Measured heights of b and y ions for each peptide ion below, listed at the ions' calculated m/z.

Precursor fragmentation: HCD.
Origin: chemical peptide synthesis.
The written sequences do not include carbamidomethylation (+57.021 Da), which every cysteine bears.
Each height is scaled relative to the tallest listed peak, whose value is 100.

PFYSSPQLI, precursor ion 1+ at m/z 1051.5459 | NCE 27
132.102 1 y1
245.128 17 b2
373.245 4 y3
408.192 16 b3
470.297 100 y4
495.224 9 b4
557.329 15 y5
582.256 24 b5
644.361 3 y6
679.309 5 b6
807.367 15 b7
920.451 28 b8

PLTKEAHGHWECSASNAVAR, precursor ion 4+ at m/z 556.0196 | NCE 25
173.116 3 y3++
175.119 8 y1
208.634 4 y4++
211.144 5 b2
246.156 35 y2
265.656 6 y5++
309.172 12 y6++
312.192 2 b3
344.690 3 y7++
345.224 61 y3
386.533 3 b10+++
389.216 2 b7++
416.262 62 y4
429.547 25 b11+++
468.222 4 y9++
482.891 42 b12+++
486.257 10 b9++
511.902 40 b13+++
530.305 66 y5
535.581 18 b14+++
564.591 27 b15+++
569.329 4 b5
579.296 7 b10++
602.606 16 b16+++
617.337 100 y6
626.285 25 b17+++
643.817 27 b11++
670.978 16 y18+++
688.374 21 y7
708.673 5 y19+++
723.833 23 b12++
767.349 48 b13++
775.406 7 y8
802.867 51 b14++
846.383 29 b15++
903.405 22 b16++
935.436 8 y9
938.923 11 b17++

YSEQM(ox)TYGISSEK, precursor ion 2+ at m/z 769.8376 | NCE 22
147.113 13 y1
251.103 19 b2
276.155 8 y2
363.187 27 y3
380.145 11 b3
450.219 100 y4
508.204 24 b4
563.304 11 y5
580.269 36 y10++
620.325 71 y6
644.790 50 y11++
655.239 16 b5
688.306 38 y12++
756.287 15 b6
783.388 49 y7
884.436 76 y8
919.350 15 b7
976.372 7 b8
1031.471 61 y9
1089.456 30 b9
1159.530 36 y10
1176.488 12 b10
1288.573 21 y11
1375.605 8 y12
1392.562 8 b12

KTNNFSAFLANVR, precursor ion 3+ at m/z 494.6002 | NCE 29
175.119 6 y1
230.137 1 y4++
274.187 3 y2
286.679 6 y5++
303.156 2 b5++
344.193 1 b3
346.672 3 b6++
360.214 4 y6++
382.190 1 b7++
388.230 22 y3
455.725 1 b8++
458.236 9 b4
459.267 100 y4
572.352 63 y5
605.304 5 b5
692.336 7 b6
719.420 30 y6
763.373 44 b7
790.457 15 y7
877.489 6 y8
910.442 29 b8
1023.526 2 b9